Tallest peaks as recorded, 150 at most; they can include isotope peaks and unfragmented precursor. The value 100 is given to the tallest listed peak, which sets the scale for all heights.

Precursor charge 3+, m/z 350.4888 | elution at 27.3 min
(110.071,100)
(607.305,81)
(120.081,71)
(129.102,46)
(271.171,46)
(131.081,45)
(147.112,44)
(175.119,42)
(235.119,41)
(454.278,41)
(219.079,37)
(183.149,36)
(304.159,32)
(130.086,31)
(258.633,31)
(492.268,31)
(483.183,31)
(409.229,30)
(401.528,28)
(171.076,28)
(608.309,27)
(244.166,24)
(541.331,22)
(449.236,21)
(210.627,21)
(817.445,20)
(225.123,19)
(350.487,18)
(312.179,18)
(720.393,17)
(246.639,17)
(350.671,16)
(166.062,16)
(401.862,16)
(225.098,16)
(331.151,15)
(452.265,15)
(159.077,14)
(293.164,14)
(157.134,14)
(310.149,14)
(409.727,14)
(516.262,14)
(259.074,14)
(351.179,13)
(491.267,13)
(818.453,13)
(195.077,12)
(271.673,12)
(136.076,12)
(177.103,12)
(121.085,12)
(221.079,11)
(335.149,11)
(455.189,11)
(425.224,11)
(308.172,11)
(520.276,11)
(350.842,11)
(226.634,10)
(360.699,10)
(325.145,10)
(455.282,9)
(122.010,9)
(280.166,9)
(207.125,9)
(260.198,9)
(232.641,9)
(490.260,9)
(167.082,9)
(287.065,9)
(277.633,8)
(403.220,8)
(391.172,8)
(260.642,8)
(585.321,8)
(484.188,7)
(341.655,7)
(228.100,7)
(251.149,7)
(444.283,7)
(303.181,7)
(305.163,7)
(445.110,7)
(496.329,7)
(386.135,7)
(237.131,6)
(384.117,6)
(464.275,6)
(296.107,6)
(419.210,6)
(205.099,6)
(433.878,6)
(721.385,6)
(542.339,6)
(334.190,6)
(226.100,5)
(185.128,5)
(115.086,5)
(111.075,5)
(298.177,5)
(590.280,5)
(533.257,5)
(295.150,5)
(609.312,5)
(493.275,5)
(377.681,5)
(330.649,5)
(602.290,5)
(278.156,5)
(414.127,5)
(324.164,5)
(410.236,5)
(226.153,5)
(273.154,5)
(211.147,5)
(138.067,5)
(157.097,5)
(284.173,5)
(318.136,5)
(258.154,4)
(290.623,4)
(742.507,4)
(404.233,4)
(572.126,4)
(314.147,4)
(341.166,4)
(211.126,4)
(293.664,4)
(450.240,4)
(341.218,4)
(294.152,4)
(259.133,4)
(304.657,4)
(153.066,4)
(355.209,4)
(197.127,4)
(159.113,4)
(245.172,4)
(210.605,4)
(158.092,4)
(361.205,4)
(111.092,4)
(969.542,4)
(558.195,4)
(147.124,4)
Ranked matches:
#1 TRPHLC[+45.9877]C[+45.9877]K: probable, 90%
Elemental formula: C41H72N14O10S4
Explained intensity: 16%
Bonds covered: 6 of 7
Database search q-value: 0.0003
Protein's organism: Rattus norvegicus
Measured neutral mass: 1048.445 Da
Order not fixed by the main ion series: T1-R2
Marked peaks: 110.071: imm. H, 111.075: imm. H+i, 129.102: y1-H2O, 130.086: y1-NH3, 147.112: y1, 246.639: b4²⁺, 258.154: b2, 296.107: y2, 303.181: b5²⁺, 355.209: b3, 377.681: b6²⁺, 445.110: y3, 464.275: a4, 492.268: b4, 493.275: b4+i, 558.195: y4

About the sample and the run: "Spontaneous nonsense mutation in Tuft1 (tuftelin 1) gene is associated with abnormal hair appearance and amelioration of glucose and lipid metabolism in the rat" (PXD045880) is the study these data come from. The sample was prepared from Rattus norvegicus. Sample details: strain: BXH6 recombinant inbred; material: liver; genotype: Tuft1 nonsense mutant. Proteolysis was carried out with trypsin. Fragmentation was carried out by HCD, with Orbitrap Exploris 480 as the instrument.